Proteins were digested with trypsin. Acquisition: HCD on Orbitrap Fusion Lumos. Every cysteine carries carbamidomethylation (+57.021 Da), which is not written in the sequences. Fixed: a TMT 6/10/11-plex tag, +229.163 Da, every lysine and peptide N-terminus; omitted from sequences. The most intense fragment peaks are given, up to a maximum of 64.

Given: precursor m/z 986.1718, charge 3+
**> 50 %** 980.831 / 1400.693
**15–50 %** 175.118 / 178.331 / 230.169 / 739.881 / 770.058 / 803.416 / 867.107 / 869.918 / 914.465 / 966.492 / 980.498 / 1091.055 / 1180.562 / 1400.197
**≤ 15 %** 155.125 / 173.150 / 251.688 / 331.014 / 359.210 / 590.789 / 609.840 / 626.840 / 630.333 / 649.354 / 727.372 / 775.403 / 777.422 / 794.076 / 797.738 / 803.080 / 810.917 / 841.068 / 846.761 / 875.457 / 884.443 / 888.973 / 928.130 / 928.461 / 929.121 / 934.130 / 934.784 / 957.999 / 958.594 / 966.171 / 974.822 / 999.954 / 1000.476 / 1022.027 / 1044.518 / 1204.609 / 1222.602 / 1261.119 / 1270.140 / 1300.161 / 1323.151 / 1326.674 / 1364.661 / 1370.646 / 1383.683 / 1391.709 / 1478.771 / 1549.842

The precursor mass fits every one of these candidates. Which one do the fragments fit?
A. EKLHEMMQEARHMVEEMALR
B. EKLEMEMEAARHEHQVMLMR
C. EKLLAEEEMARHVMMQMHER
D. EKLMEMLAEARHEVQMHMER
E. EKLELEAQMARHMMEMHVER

Answer: B

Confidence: 99%
Peak annotations: 175.118 [y1] | 230.169 [whole tag] | 359.210 [b1] | 590.789 [y9(2+)] | 609.840 [b6(2+)] | 649.354 [y5] | 739.881 [b8(2+)] | 775.403 [b9(2+)] | 777.422 [y6] | 810.917 [b10(2+)] | 869.918 [y14(2+)] | 888.973 [b11(2+)] | 914.465 [y7] | 958.594 [b4] | 980.498 [precursor-17(3+)] | 980.831 [precursor-17(3+) isotope] | 999.954 [y16(2+)] | 1022.027 [b13(2+)] | 1180.562 [y9] | 1261.119 [b17-17(2+)] | 1391.709 [b19(2+)] | 1478.771 [b8]